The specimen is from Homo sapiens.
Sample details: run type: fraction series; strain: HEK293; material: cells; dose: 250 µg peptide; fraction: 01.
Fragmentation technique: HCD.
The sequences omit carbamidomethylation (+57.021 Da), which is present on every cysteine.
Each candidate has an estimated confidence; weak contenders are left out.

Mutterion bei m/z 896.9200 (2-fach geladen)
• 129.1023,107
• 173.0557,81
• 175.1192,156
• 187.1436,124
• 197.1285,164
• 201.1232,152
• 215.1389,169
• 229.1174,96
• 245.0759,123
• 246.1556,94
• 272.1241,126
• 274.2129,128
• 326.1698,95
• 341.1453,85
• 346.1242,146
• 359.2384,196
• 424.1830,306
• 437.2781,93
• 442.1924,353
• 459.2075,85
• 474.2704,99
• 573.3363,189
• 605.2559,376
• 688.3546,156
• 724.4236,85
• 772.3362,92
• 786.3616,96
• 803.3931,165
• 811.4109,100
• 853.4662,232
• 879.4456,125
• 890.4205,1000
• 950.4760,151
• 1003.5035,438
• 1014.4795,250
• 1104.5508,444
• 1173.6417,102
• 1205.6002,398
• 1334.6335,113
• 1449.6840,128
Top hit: LTEDETTISDDVDIAR - firm
Molecular formula: C73H121N19O33 | Calculated mass: 1791.8374 Da | Precursor mass error: -6.7 ppm | Share of listed intensity explained: 65% | Bond coverage: 14 of 15 | Protein's organism: Homo sapiens | Measured neutral mass: 1791.825 Da
What each peak is:
• 129.1023,107 <n/a>
• 173.0557,81 <n/a>
• 175.1192,156 <y1>
• 187.1436,124 <a2>
• 197.1285,164 <b2-18>
• 201.1232,152 <int. IS>
• 215.1389,169 <b2>
• 229.1174,96 <int. DI>
• 245.0759,123 <int. ED>
• 246.1556,94 <y2>
• 272.1241,126 <n/a>
• 274.2129,128 <n/a>
• 326.1698,95 <b3-18>
• 341.1453,85 <n/a>
• 346.1242,146 <int. TED>
• 359.2384,196 <y3>
• 424.1830,306 <n/a>
• 437.2781,93 <n/a>
• 442.1924,353 <n/a>
• 459.2075,85 <b4>
• 474.2704,99 <y4>
• 573.3363,189 <y5>
• 605.2559,376 <n/a>
• 688.3546,156 <y6>
• 724.4236,85 <n/a>
• 772.3362,92 <b7-18>
• 786.3616,96 <y7-17>
• 803.3931,165 <y7>
• 811.4109,100 <n/a>
• 853.4662,232 <n/a>
• 879.4456,125 <n/a>
• 890.4205,1000 <y8>
• 950.4760,151 <n/a>
• 1003.5035,438 <y9>
• 1014.4795,250 <n/a>
• 1104.5508,444 <y10>
• 1173.6417,102 <n/a>
• 1205.6002,398 <y11>
• 1334.6335,113 <y12>
• 1449.6840,128 <y13>